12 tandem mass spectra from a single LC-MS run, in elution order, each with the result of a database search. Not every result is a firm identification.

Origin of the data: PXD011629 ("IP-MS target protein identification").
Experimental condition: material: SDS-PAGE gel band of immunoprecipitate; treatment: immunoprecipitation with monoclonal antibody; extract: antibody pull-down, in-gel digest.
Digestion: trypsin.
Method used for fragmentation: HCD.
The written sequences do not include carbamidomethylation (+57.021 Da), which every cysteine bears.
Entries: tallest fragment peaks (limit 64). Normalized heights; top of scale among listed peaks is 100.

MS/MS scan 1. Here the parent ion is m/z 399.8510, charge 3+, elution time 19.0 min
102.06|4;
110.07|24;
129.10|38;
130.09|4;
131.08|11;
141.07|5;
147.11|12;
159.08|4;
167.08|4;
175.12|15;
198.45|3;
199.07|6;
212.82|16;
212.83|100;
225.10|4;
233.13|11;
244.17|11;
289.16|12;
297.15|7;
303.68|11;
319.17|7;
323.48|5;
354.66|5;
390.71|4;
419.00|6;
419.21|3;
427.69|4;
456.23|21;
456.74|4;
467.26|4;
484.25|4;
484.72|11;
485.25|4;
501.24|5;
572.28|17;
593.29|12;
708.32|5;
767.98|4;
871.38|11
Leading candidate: no peptide assigned

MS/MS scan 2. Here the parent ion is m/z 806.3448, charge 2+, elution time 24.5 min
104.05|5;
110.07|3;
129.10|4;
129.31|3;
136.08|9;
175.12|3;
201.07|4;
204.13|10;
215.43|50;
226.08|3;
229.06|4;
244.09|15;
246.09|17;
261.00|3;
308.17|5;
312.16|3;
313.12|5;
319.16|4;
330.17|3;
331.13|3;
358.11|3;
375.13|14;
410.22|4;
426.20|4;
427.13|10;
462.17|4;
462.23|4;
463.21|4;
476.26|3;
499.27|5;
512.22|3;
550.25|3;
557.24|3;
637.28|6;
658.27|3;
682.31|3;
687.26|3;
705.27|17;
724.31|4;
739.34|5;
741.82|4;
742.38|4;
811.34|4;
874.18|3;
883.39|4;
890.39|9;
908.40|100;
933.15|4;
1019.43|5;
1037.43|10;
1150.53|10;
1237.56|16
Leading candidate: not identified

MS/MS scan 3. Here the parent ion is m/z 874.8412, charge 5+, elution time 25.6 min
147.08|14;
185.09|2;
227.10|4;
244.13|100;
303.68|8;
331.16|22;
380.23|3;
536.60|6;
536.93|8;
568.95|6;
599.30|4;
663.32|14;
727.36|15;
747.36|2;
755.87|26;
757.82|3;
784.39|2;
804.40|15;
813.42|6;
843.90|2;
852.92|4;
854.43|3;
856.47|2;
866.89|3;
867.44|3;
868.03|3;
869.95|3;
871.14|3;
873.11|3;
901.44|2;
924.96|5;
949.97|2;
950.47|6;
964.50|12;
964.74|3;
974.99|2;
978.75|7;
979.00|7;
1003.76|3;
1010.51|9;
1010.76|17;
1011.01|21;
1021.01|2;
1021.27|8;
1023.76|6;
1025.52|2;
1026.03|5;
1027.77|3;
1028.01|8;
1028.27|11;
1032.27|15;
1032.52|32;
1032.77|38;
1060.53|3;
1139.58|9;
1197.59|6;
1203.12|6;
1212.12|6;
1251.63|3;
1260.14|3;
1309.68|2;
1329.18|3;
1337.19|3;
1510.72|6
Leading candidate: no confident match

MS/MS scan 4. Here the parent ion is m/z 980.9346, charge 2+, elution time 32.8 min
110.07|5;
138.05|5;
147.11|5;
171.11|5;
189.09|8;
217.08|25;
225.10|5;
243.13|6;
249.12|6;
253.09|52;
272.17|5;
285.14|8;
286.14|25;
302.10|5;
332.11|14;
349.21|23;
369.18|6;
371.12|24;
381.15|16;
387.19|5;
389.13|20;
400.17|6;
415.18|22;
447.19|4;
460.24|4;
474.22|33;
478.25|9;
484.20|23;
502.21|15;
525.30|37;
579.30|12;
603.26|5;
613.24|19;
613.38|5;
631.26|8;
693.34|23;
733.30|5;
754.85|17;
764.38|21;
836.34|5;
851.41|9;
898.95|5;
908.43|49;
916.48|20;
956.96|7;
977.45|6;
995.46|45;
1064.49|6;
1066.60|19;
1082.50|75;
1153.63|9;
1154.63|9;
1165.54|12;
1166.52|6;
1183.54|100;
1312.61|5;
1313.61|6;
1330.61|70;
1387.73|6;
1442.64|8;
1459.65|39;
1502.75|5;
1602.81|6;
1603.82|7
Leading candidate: unassigned

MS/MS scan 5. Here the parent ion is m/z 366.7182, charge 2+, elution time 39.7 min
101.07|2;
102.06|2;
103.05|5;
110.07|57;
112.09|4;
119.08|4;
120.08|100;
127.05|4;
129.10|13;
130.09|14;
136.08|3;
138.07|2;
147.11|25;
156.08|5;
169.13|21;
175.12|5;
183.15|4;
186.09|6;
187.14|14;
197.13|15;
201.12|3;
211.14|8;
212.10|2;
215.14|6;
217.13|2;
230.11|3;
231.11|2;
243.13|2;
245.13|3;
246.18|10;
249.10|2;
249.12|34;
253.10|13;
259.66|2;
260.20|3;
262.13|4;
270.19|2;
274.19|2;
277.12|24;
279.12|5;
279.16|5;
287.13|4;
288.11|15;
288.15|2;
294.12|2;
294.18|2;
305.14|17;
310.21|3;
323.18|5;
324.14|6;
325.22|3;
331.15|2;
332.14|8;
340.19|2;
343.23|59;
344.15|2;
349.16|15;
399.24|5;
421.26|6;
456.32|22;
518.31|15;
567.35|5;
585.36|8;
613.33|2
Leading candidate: no confident match

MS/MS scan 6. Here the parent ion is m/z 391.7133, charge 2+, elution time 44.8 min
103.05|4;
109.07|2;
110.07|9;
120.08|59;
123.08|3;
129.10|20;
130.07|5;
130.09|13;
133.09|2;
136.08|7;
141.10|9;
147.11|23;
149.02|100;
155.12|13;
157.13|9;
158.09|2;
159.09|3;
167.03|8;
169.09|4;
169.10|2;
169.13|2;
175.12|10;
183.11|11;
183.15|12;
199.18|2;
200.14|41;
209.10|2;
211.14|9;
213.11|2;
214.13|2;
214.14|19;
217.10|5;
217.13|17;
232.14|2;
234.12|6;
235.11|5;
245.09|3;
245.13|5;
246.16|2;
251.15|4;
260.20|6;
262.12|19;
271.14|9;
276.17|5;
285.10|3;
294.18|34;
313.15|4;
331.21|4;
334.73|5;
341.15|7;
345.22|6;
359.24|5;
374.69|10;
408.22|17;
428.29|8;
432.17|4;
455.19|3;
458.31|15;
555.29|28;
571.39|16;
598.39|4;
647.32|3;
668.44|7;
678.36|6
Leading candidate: no reliable match

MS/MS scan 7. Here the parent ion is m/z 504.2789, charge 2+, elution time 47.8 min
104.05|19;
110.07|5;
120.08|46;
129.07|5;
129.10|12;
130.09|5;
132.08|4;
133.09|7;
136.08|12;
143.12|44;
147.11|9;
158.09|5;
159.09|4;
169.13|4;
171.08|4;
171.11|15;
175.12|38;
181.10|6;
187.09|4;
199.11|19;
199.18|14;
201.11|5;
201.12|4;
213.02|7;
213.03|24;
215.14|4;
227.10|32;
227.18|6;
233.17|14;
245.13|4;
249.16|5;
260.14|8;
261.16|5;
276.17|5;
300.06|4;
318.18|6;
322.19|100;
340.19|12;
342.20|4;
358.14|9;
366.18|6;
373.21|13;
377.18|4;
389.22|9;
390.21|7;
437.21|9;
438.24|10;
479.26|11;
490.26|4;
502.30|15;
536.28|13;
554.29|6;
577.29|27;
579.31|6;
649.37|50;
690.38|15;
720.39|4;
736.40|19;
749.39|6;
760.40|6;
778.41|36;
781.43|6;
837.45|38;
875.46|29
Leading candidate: unassigned

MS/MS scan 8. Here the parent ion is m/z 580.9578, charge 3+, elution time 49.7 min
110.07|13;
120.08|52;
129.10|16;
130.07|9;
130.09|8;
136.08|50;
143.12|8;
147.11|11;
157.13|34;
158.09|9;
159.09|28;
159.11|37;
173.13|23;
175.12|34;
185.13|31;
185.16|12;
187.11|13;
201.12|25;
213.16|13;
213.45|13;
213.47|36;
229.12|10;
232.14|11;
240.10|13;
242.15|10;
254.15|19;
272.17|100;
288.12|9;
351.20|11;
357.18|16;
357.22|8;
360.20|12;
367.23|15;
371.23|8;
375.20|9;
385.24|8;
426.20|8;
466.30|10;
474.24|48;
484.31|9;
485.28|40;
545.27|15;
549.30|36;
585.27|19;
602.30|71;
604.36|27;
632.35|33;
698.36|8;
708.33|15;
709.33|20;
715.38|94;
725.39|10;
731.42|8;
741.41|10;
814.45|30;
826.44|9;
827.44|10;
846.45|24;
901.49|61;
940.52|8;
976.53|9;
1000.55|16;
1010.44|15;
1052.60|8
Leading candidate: no confident match

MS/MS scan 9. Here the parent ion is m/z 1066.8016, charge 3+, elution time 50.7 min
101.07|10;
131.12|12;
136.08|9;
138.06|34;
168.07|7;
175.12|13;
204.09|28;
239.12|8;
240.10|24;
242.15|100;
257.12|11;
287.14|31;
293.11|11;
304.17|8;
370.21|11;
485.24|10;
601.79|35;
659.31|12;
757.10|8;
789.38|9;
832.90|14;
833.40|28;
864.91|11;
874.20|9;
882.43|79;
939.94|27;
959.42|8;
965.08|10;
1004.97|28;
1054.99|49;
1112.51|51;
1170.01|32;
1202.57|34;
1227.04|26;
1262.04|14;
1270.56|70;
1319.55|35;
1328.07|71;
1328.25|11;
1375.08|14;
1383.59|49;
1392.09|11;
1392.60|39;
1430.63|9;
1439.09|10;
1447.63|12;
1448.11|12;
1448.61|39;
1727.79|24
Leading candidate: unknown

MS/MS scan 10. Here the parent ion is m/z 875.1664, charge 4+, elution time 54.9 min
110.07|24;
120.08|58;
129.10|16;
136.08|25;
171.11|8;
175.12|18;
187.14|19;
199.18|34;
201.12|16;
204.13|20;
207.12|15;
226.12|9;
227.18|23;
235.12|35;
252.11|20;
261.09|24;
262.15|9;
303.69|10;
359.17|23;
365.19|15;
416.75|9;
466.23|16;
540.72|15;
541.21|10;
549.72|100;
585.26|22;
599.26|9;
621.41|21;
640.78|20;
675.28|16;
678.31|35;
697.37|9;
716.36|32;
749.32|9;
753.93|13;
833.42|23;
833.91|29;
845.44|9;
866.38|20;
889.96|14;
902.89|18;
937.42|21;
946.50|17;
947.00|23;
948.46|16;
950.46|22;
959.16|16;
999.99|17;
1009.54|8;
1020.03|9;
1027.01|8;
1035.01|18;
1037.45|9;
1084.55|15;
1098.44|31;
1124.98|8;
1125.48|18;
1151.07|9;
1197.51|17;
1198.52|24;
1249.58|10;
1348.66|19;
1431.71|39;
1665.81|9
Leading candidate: not identified

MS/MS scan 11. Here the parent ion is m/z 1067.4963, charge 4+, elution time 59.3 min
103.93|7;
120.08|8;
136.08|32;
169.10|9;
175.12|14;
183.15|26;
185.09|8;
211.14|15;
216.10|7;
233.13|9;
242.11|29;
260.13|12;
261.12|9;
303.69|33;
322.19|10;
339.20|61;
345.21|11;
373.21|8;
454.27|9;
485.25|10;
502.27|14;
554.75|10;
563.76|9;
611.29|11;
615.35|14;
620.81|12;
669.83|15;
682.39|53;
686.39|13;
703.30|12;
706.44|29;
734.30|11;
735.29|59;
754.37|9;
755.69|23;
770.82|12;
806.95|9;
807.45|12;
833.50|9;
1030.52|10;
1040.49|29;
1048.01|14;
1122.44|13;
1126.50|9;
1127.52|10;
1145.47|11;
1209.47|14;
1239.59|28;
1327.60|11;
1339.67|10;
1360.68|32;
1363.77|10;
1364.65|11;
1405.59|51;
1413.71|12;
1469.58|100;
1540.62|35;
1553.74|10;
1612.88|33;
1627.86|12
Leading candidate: no peptide assigned

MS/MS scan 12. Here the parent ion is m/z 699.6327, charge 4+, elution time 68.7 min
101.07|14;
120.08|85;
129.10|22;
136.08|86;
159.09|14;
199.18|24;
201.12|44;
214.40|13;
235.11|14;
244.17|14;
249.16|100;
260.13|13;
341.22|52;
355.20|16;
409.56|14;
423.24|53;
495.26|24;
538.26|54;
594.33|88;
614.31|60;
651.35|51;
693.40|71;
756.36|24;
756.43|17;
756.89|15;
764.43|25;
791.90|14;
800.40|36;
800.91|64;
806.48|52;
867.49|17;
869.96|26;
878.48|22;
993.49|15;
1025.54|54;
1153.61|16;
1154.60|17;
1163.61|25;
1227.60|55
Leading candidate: no confident match